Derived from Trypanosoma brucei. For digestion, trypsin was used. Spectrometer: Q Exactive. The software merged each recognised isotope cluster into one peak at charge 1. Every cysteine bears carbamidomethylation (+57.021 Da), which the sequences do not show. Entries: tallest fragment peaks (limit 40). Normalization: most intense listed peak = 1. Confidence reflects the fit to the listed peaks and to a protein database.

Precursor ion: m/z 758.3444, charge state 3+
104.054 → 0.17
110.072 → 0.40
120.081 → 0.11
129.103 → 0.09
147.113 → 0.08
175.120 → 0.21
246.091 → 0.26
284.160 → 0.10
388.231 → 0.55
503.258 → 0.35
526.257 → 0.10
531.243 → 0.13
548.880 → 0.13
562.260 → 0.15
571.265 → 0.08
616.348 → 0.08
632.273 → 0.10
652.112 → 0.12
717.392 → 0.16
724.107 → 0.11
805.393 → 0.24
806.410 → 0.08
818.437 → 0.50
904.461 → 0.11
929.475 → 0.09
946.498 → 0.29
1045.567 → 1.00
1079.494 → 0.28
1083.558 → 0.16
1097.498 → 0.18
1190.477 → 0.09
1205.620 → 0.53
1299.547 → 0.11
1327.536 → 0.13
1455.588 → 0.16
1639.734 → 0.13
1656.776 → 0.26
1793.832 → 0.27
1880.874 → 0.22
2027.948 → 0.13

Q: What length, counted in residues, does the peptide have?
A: The peptide has 19 residues.

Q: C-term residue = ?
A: The residue is arginine (R).

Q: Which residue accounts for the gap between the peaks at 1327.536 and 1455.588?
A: The observed gap, 128.052, agrees with the residue mass of glutamine (Q), 128.059.

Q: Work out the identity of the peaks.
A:
175.120	y1 +R
388.231	y3 +NV
503.258	y4 +N(deam)
616.348	y5 +I
717.392	y6 +T
818.437	y7 +T
946.498	y8 +Q
1083.558	y9 +H
1656.776	y14
1793.832	y15 +H
1880.874	y16 +S
2027.948	y17 +F
246.091	b2 +MN
1190.477	b10
1327.536	b11 +H
1455.588	b12 +Q
929.475	y8-17
1639.734	y14-17
104.054	imm(M)
110.072	imm(H)
120.081	imm(F)

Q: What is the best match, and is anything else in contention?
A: MNFSHGSHEYHQTTIN(deam)NVR - 98%

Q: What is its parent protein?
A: Pyruvate kinase 1 (PYK1, P30615), residues 51 to 69; number of other genes with the same peptide: 1.

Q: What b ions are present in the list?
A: b2, b10, b11 and b12.

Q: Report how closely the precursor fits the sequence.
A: The calculated value is m/z 758.3433, and the resulting error is +1.5 ppm.

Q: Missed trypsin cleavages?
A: It has none.